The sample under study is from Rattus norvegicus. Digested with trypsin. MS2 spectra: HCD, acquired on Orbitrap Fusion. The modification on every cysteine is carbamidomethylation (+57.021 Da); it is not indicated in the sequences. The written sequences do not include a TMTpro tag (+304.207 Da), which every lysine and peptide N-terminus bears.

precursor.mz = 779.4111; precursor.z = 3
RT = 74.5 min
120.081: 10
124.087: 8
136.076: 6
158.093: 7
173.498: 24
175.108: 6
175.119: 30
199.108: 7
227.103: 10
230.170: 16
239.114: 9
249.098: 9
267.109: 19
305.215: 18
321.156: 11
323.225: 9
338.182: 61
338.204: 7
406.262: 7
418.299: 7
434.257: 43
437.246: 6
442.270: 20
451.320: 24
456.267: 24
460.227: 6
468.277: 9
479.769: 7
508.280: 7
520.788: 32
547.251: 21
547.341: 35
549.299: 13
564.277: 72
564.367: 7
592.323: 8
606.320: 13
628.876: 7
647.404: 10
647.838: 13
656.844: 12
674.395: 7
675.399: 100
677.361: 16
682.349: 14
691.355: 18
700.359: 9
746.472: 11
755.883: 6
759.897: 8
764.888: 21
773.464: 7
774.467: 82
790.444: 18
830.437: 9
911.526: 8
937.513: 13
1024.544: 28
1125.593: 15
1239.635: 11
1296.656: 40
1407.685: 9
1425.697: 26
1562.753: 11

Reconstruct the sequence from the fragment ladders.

Neutral mass 2335.211 Da (precursor m/z 779.4111, 3+).

For the y series, read from the C-terminus and start from water plus a proton (19.018):
y1 175.119: +156.101 = R
y2 338.182: +163.063 = Y
y4 564.277: +226.095 = a gap that may be E + P (this step gives no order)
y5 677.361: +113.084 = L/I
y6 790.444: +113.083 = L/I
y7 937.513: +147.069 = F
y8 1024.544: +87.031 = S
y9 1125.593: +101.049 = T
y10 1239.635: +114.042 = N
y11 1296.656: +57.021 = G
y12 1425.697: +129.041 = E
y13 1562.753: +137.056 = H
The gap from the last y ion to the whole peptide (MH+) is 773.47, which corresponds to residues left unassigned

b series read N-terminus first; origin at a proton (1.007):
b1 434.257: +433.250 = E with the terminal +304.21
b2 547.341: +113.084 = L/I
b3 675.399: +128.058 = Q
b4 774.467: +99.068 = V
b5 911.526: +137.059 = H

Sequence with mass gaps: ELQVHEGNTSFLL{226.095}YR. L stands for leucine or isoleucine, which have the same mass.

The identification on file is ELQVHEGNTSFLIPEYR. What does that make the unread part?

226.095 = PE (calculated 226.095)
Total: 2335.213 Da calculated, 2335.211 Da from the precursor.

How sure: 99%
Fragment annotation: 175.119 [y1], 338.182 [y2], 564.277 [y4], 677.361 [y5], 790.444 [y6], 937.513 [y7], 1024.544 [y8], 1125.593 [y9], 1239.635 [y10], 1296.656 [y11], 1425.697 [y12], 1562.753 [y13], 434.257 [b1], 547.341 [b2], 675.399 [b3], 774.467 [b4], 911.526 [b5], 456.267 [b5(2+)], 520.788 [b6(2+)], 549.299 [b7(2+)], 606.320 [b8(2+)], 656.844 [b9(2+)], 700.359 [b10(2+)], 830.437 [b12(2+)], 158.093 [y1-NH3], 321.156 [y2-NH3], 547.251 [y4-NH3], 1407.685 [y12-H2O], 647.838 [b9-H2O(2+)], 691.355 [b10-H2O(2+)], 764.888 [b11-H2O(2+)], 406.262 [a1], 647.404 [a3], 746.472 [a4], 199.108 [PE-CO internal], 227.103 [PE internal], 239.114 [HE-CO internal], 249.098 [HE-H2O internal], 267.109 [HE internal], 120.081 [imm F], 136.076 [imm Y], 305.215 [intact tag]